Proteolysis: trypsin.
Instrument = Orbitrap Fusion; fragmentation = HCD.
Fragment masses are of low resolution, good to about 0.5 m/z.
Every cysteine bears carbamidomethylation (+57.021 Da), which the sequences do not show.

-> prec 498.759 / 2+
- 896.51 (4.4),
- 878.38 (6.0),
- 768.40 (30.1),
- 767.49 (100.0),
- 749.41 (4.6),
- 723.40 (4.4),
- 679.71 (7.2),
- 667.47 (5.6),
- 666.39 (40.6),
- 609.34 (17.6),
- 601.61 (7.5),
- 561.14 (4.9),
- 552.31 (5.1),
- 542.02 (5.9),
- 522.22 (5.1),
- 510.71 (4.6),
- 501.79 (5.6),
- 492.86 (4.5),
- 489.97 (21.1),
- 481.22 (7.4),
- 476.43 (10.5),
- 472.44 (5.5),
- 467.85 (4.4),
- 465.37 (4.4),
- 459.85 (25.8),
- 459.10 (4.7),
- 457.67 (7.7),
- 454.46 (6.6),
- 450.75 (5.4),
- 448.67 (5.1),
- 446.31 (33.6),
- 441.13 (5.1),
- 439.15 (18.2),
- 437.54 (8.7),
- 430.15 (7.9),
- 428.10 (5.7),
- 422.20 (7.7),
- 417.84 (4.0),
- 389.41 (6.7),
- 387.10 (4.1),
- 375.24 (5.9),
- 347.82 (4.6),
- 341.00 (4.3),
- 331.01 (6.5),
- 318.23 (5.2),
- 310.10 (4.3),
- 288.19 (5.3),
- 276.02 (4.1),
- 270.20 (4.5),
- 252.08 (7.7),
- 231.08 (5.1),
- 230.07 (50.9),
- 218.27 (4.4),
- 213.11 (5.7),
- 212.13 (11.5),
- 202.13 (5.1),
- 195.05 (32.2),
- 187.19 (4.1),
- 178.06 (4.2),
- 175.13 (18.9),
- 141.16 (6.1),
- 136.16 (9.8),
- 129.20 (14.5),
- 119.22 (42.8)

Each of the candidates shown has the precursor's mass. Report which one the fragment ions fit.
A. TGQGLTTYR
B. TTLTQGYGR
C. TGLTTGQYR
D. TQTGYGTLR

Option D: TQTGYGTLR.

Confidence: 0.99
Fragment annotation: y(1) = 175.13; y(2) = 288.19; y(3) = 389.41; y(4) = 446.31; y(5) = 609.34; y(6) = 666.39; y(7) = 767.49; b(2) = 230.07; y(2)-H2O = 270.20; y(7)-H2O = 749.41; b(2)-H2O = 212.13; a(2) = 202.13; precursor-H2O²⁺ = 489.97; immonium Y = 136.16; y(6) M+1 = 667.47; y(7) M+1 = 768.40